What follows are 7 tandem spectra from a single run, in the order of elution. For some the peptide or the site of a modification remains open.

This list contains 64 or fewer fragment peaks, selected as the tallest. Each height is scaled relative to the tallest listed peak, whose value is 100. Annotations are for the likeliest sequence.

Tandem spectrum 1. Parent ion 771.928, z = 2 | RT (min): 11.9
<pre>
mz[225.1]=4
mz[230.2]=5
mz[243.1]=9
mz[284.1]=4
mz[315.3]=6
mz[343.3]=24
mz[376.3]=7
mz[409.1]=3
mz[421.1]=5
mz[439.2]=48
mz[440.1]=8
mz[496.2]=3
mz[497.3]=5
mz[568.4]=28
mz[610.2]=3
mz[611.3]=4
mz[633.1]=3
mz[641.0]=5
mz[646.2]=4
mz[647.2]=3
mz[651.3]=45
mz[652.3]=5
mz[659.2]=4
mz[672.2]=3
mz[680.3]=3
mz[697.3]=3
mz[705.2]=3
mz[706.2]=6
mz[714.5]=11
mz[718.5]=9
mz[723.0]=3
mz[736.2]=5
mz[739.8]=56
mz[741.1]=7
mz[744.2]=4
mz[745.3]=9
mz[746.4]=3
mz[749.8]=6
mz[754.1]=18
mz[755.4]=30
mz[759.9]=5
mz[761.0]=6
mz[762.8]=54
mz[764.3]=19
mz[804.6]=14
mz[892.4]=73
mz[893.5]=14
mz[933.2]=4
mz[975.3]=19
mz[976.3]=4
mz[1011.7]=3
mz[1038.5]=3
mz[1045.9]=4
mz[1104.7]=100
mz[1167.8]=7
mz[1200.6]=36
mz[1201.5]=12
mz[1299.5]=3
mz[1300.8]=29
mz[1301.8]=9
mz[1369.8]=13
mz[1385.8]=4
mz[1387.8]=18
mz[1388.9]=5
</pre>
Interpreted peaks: y2 at 243.1, y4 at 439.2, y6 at 651.3, y9 at 975.3, y11 at 1200.6, b1 at 343.3, b3 at 568.4, b5 at 764.3, b6 at 892.4, b8 at 1104.7, b10 at 1300.8, b11 at 1387.8, y2-H2O at 225.1, y4-H2O at 421.1, b11-H2O at 1369.8, a1 at 315.3, precursor-H2O²⁺ at 762.8, y6 M+1 at 652.3, b6 M+1 at 893.5, y9 M+1 at 976.3, b10 M+1 at 1301.8, b11 M+1 at 1388.9
Proposed sequence: [+229.1629]-LPQPVQPDPVSH, high, 99%

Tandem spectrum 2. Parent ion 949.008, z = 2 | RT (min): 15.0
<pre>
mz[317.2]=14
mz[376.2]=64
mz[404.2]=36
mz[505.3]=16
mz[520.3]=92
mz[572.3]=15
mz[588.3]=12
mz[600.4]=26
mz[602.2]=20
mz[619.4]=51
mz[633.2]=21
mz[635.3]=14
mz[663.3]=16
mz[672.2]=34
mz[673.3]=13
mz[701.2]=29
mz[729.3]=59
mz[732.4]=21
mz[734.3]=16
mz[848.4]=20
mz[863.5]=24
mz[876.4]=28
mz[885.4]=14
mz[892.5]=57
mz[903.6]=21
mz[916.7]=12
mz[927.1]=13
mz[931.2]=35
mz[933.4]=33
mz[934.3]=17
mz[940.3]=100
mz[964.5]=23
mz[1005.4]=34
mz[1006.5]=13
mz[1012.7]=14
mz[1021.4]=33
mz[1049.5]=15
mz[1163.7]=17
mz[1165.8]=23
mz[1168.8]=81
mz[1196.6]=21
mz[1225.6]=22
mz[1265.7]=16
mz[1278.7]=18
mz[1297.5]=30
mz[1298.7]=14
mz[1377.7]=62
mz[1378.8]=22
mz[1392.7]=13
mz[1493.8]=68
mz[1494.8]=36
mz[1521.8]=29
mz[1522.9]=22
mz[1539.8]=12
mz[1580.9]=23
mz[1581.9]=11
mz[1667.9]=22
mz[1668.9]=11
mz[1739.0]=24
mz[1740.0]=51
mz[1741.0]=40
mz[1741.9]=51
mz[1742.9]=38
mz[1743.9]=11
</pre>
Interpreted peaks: y1 at 376.2, y3 at 520.3, y4 at 635.3, y5 at 734.3, y6 at 863.5, y8 at 1049.5, y9 at 1196.6, b4 at 602.2, b5 at 701.2, b6 at 848.4, b9 at 1163.7, b11 at 1377.7, b13 at 1521.8, y10-NH3 at 1278.7, precursor-H2O²⁺ at 940.3, b11 M+1 at 1378.8, b13 M+1 at 1522.9
Proposed sequence: [+229.1629]-NNGSVFSVEVDGSK[+229.1629], high, 99%

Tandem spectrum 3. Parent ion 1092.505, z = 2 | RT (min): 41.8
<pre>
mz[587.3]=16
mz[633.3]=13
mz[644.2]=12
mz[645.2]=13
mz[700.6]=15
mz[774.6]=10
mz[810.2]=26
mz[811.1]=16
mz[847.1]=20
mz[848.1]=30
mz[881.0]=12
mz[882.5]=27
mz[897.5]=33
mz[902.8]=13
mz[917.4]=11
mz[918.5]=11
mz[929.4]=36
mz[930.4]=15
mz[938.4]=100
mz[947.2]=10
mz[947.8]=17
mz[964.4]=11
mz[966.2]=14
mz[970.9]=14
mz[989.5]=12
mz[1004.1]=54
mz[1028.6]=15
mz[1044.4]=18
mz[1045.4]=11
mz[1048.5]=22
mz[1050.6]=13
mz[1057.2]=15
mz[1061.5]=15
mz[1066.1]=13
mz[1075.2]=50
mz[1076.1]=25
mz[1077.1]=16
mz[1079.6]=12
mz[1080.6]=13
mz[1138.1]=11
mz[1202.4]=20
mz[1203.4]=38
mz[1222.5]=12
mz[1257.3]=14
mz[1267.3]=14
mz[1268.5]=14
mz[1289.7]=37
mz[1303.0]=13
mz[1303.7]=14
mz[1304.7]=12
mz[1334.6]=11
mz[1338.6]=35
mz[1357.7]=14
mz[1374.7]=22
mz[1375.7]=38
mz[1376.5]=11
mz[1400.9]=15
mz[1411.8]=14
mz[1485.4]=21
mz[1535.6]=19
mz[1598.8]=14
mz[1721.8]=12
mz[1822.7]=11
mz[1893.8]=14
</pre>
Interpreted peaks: y6 at 810.2, b3 at 587.3, b4 at 644.2, b7 at 929.4, b9 at 1202.4, b10 at 1303.7, b11 at 1374.7, y8-H2O at 964.4, y6 M+1 at 811.1, b7 M+1 at 930.4, b10 M+1 at 1304.7
Proposed sequence: [+229.1629]-DELGPSTC[+57.0215]LTAC[+57.0215]WTALC[+57.0215], medium, 70%

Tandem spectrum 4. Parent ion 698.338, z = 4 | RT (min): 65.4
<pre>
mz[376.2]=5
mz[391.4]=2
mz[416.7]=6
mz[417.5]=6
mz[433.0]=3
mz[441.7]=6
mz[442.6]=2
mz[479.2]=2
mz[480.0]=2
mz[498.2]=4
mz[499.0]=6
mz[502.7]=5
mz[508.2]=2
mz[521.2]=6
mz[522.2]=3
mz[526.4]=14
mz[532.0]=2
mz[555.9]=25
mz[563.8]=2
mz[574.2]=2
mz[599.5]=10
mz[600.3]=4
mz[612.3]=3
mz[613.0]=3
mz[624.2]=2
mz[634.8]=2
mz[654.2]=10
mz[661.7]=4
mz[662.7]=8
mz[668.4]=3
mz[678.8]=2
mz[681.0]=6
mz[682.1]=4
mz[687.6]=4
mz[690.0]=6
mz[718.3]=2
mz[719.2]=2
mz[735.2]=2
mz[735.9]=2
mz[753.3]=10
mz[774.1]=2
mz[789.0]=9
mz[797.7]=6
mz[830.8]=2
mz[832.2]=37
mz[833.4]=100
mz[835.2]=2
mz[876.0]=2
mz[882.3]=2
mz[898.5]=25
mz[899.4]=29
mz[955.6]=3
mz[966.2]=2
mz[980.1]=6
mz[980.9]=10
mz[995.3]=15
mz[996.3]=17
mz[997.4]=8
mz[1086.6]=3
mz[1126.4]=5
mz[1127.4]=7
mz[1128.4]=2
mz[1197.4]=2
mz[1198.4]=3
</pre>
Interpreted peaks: y4 at 521.2, y7 at 832.2, y8 at 995.3, y9 at 1126.4, y10²⁺ at 599.5, b6 at 882.3, b15²⁺ at 898.5, y18-H2O²⁺ at 996.3, a4 at 654.2
Proposed sequence: [+229.1629]-HGEEVTPEDVLSAAMYPDVFAHF, high, 99%

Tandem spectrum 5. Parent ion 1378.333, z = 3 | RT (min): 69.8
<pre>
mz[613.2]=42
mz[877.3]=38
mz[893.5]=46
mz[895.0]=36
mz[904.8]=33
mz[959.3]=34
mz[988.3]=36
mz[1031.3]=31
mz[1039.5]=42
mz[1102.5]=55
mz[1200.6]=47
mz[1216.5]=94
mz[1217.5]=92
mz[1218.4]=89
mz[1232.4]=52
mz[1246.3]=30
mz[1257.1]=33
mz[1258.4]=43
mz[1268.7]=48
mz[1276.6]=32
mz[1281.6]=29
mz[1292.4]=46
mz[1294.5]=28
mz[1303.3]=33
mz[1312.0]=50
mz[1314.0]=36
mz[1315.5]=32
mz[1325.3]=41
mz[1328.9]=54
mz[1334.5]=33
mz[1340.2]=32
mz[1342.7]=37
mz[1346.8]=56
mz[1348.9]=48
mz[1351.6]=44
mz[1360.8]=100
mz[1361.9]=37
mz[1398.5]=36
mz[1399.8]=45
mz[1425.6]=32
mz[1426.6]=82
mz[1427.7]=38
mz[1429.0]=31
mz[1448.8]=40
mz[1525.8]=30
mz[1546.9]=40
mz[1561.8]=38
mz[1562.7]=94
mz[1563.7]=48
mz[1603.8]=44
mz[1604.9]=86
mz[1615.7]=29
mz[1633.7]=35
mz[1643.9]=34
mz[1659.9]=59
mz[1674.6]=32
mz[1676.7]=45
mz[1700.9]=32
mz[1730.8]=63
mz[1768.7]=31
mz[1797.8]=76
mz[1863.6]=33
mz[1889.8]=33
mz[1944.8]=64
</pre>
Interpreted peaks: y8 at 1031.3, y9 at 1102.5, y10 at 1216.5, y11 at 1315.5, y13 at 1561.8, y14 at 1674.6, b11 at 1426.6, b26²⁺ at 1615.7, b11 M+1 at 1427.7
Proposed sequence: [+229.1629]-LEVLSQGQDNLSWNEIQNC[+57.0215]IDMVNAQIQEENDR as its M+1 isotope, low, 40% / [+229.1629]-LEVLSQGQDN[+0.9840]LSWNEIQNC[+57.0215]IDMVNAQIQEENDR, very low, 10% / [+229.1629]-LEVLSQGQDNLSWNEIQN[+0.9840]C[+57.0215]IDMVNAQIQEENDR, very low, 10% / [+229.1629]-LEVLSQGQ[+0.9840]DNLSWNEIQNC[+57.0215]IDMVNAQIQEENDR, very low, 10%

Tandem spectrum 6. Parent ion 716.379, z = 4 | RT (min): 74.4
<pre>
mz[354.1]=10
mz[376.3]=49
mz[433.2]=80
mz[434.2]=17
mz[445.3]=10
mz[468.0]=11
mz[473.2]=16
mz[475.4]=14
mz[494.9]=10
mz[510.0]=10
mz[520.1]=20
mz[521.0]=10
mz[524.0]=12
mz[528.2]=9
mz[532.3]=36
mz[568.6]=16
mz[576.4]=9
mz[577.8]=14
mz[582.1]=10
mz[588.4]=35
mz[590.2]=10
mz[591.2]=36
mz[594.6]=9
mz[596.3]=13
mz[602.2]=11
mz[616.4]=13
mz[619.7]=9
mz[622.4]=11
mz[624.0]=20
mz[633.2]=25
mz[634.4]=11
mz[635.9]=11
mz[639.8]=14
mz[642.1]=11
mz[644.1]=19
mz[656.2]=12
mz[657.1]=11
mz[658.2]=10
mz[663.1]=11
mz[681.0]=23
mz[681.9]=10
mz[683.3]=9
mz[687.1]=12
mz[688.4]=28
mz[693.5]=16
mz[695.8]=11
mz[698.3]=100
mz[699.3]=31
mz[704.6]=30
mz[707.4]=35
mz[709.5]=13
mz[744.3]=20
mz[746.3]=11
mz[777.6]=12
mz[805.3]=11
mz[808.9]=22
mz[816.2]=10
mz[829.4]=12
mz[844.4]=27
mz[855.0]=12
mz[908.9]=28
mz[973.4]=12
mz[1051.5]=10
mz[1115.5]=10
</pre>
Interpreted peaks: y1 at 376.3, y2 at 433.2, y3 at 532.3, y4 at 633.2, y11²⁺ at 698.3, y14²⁺ at 844.4, y15²⁺ at 908.9, b7²⁺ at 524.0, b8²⁺ at 588.4, b9²⁺ at 624.0, a2 at 473.2, b4-NH3 or y5-H2O at 744.3, y13²⁺ or b12²⁺ at 808.9, b18²⁺ or y9-NH3 at 1115.5, y2 M+1 at 434.2, y4 M+1 at 634.4
Proposed sequence: [+229.1629]-RDFIATLEAEAFDDVVGETVGK[+229.1629] and a sodium ion in place of a proton (+21.982 Da), position not fixed by the fragments, fairly high, 90%

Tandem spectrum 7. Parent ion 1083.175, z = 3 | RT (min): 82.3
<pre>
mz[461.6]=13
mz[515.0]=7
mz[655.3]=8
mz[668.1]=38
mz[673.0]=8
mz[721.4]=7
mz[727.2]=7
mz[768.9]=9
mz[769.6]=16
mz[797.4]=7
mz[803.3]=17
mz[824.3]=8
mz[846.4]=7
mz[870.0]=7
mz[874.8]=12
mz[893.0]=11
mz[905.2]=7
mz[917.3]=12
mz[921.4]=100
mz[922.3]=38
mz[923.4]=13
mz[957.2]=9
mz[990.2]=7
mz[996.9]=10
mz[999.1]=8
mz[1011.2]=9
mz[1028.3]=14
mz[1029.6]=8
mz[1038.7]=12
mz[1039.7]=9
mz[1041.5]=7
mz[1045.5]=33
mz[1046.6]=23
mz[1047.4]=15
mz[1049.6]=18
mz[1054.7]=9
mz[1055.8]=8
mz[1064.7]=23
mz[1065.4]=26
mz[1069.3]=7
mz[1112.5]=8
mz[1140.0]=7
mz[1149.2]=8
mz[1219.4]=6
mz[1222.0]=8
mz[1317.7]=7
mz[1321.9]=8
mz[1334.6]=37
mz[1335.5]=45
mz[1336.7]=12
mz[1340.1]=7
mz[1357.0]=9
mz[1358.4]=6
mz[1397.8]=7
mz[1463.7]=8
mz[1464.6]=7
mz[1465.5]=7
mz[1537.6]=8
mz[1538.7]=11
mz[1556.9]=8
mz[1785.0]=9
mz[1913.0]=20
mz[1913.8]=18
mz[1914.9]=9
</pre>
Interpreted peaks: y6 at 727.2, y7 at 824.3, y8 at 921.4, y8²⁺ at 461.6, y12 at 1334.6, y12²⁺ at 668.1, y13 at 1463.7, y15²⁺ at 846.4, y18²⁺ at 1028.3, y23²⁺ at 1335.5, b5 at 803.3, b7 at 1045.5, b14 at 1913.0, b14²⁺ at 957.2, b22²⁺ at 1317.7, y11-H2O at 1219.4, y8 M+1 at 922.3, b7 M+1 at 1046.6, y13 M+1 at 1464.6
Proposed sequence: [+229.1629]-MSEIILEFESFDLEPDSNPPGGMFC[+57.0215]R as its M+1 isotope, fairly high, 90%

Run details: Organism of origin: Homo sapiens. The sample: material: cells (streptavidin-enriched proximity-labeled proteins); genotype: doxycycline-inducible AT1R-APEX overexpression; extract: biotin-streptavidin enrichment; method: TMT multiplexed labeling, Orbitrap. The protease used was trypsin. Fragment ions were generated by CID. Expect fragment mass errors of up to 0.5 m/z.